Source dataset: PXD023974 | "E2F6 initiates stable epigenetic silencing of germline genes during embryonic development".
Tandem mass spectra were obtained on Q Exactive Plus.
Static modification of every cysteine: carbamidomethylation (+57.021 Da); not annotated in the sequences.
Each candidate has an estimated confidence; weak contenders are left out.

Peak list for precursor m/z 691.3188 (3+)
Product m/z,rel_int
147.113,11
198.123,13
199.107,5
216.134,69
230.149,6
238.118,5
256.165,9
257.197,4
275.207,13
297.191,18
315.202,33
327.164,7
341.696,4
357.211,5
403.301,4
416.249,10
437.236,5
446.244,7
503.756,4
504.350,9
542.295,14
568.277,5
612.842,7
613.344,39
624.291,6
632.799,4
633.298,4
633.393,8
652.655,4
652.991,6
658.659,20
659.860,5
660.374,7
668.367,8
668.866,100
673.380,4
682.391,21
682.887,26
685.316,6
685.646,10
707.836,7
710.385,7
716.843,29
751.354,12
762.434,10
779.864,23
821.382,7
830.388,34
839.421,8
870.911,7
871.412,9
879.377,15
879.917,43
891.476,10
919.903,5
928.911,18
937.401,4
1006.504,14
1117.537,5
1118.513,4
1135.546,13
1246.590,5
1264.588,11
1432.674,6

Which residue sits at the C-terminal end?
Lysine (K).

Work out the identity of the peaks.
y1 at 147.113, y2 at 275.207, y3 at 403.301, y4 at 504.350, y5 at 633.393, y6 at 762.434, y7 at 891.476, y7^2+ at 446.244, y8 at 1006.504, y8^2+ at 503.756, y9 at 1135.546, y9^2+ at 568.277, y10 at 1264.588, y10^2+ at 632.799, y12 at 1432.674, y12^2+ at 716.843, y15^2+ at 879.377, y16^2+ at 928.911, b2 at 216.134, b3 at 315.202, b4 at 416.249, b9 at 937.401, y2-H2O at 257.197, y7-H2O^2+ at 437.236, y9-H2O at 1117.537, y9-NH3 at 1118.513, y10-NH3^2+ at 624.291, y12-H2O^2+ at 707.836, y13-H3PO4^2+ at 751.354, y14-H3PO4^2+ at 779.864, y15-H3PO4^2+ at 830.388, y16-H3PO4^2+ at 879.917, y16-H2O^2+ at 919.903, b2-H2O at 198.123, b2-NH3 at 199.107, b3-H2O at 297.191, b6-H3PO4 at 542.295, b8-H3PO4 at 710.385, b9-H3PO4 at 839.421, p-H3PO4^3+ at 658.659, p-H2O^3+ at 685.316, p-NH3^3+ at 685.646, int TK at 230.149, y10^2+ M+1 at 633.298

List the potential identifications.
{"SKVTGS[+79.9663]PAEEDEEETKKK": "firm, 99%"}

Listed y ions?
y1, y2, y3, y4, y5, y6, y7, y8, y9, y10, y12, y15 and y16.

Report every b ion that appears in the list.
b2, b3, b4 and b9.

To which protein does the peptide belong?
Coilin (Coil, Q5SU73), residues 166 to 183.

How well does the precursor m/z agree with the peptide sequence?
The error is -0.6 ppm, given a calculated m/z of 691.3192.